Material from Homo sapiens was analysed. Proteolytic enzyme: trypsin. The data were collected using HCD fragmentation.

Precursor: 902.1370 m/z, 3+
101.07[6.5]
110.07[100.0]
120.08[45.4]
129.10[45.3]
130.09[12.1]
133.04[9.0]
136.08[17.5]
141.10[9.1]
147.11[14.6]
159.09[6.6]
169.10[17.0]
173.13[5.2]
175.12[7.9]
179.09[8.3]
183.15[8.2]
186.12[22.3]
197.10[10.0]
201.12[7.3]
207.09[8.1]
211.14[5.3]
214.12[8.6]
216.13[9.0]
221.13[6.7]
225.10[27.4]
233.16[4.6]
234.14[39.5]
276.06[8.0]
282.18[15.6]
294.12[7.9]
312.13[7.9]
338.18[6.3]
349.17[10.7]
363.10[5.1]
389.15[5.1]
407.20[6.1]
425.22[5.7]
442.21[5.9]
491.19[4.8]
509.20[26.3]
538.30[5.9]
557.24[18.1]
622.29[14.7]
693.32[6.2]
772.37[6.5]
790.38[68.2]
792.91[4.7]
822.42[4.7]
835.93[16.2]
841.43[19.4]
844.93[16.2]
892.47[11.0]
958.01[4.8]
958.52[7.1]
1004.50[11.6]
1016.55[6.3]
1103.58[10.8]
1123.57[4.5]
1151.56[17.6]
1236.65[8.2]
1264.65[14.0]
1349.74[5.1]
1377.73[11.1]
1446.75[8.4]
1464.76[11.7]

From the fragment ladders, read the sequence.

A precursor at m/z 902.1370 with charge 3+ means a neutral mass of 2703.389 Da.

Reading the y ions from the C-terminus, with water plus a proton (19.018) as the start:
y1 147.11: +128.09 = K
y2 234.14: +87.03 = S
y3 349.17: +115.03 = D
y4 509.20: +160.03 = C(+57.02)
y5 622.29: +113.09 = L/I
y6 693.32: +71.03 = A
y7 790.38: +97.06 = P
y9 1016.55: +226.17 = tentatively L/I + L/I
y10 1103.58: +87.03 = S
Whole peptide (MH+) minus the last y ion: 1600.82 = a stretch of undetermined residues

The b ions, taken from the N-terminus, build up from a proton (1.007):
b2 214.12: +213.11 = a gap (could be G + R, or N + V, in either order)
b? 841.43: +627.31 = a stretch of undetermined residues
b? 1004.50: +163.07 = Y
b? 1151.56: +147.06 = F
b? 1264.65: +113.09 = L/I
b? 1377.73: +113.08 = L/I
b? 1464.76: +87.03 = S

The complement of y 1103.58 lies 137.06 from b 1464.76: H

Together the steps give [213.11][627.31]YFLLSHS[226.17]PALC(cam)DSK, with each open stretch written as its mass. L = Leu or Ile.

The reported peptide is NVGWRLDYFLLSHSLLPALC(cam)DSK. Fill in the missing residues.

Gap 213.11 -> NV (213.111)
Gap 627.31 -> GWRLD (627.313)
Gap 226.17 -> LL (226.168)
Peptide mass: 2703.384 Da (calculated).

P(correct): 99%
Explained peaks: 110.07 -> imm(H); 120.08 -> imm(F); 129.10 -> y1-H2O; 130.09 -> y1-NH3; 133.04 -> imm(C(cam)); 136.08 -> imm(Y); 141.10 -> int. PA-CO; 147.11 -> y1; 159.09 -> imm(W); 169.10 -> int. PA; 173.13 -> int. LS-CO; 183.15 -> int. LP-CO; 186.12 -> a2; 197.10 -> int. SH-CO; 201.12 -> int. LS; 207.09 -> int. SH-H2O; 211.14 -> int. LP; 214.12 -> b2; 216.13 -> y2-H2O; 225.10 -> int. SH; 234.14 -> y2; 276.06 -> int. C(cam)D; 282.18 -> int. LPA; 294.12 -> int. SHS-H2O; 312.13 -> int. SHS; 338.18 -> int. LSH; 349.17 -> y3; 363.10 -> int. C(cam)DS; 389.15 -> int. LC(cam)D; 425.22 -> int. LSHS; 442.21 -> int. PALC(cam); 491.19 -> y4-H2O; 509.20 -> y4; 557.24 -> int. PALC(cam)D; 622.29 -> y5; 693.32 -> y6; 772.37 -> y7-H2O; 790.38 -> y7; 835.93 -> b14-H2O^2; 841.43 -> b7; 844.93 -> b14^2; 892.47 -> b15-H2O^2; 958.01 -> b16^2; 958.52 -> b16^2 iso1; 1004.50 -> b8; 1016.55 -> y9; 1103.58 -> y10; 1123.57 -> a9; 1151.56 -> b9; 1236.65 -> a10; 1264.65 -> b10; 1349.74 -> a11; 1377.73 -> b11; 1446.75 -> b12-H2O; 1464.76 -> b12